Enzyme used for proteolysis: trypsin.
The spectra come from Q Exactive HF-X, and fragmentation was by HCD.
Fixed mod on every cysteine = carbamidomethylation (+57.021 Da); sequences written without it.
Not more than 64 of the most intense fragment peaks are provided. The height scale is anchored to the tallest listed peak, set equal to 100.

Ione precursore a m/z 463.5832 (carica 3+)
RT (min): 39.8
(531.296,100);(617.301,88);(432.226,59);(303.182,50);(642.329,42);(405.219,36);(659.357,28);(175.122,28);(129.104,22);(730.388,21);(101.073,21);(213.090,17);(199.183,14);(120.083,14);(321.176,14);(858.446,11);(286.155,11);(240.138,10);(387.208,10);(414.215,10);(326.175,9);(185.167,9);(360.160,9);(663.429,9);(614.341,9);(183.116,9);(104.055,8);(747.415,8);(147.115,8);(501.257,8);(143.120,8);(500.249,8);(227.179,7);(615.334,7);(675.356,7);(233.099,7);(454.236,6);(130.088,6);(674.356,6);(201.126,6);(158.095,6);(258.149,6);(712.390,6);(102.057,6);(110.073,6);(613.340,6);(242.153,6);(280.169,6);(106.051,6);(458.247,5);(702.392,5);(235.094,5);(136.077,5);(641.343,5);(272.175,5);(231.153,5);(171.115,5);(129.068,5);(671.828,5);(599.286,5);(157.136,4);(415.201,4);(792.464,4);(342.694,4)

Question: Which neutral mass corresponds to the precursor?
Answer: 1387.728 Da [(m/z − 1.00728) × 3].

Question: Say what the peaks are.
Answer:
101.073,imm. Q
102.057,imm. E
120.083,imm. F
158.095,y1-NH3
175.122,y1
213.090,int PD
240.138,b2-H2O
242.153,int LQ
258.149,b2
286.155,y2-NH3
303.182,y2
321.176,y5-H2O(2+)
326.175,int PDL
360.160,int FPD
387.208,b3-H2O
405.219,b3
414.215,y3-H2O
415.201,y3-NH3
432.226,y3
454.236,int PDLQ
531.296,y4
599.286,b5-H2O
617.301,b5
641.343,y5-H2O
642.329,y5-NH3
659.357,y5
702.392,a6
730.388,b6
858.446,b7

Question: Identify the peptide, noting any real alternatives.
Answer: KEFPDLQVEQR
Confidence: near certain

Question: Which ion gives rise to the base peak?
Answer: m/z 531.296 is due to y4, that is, the last 4 residues (VEQR), charge 1+.

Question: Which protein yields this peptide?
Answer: Tex family protein (RAK27_02240, A0AAW9K2F2, Carnobacterium maltaromaticum), residues 430 to 440.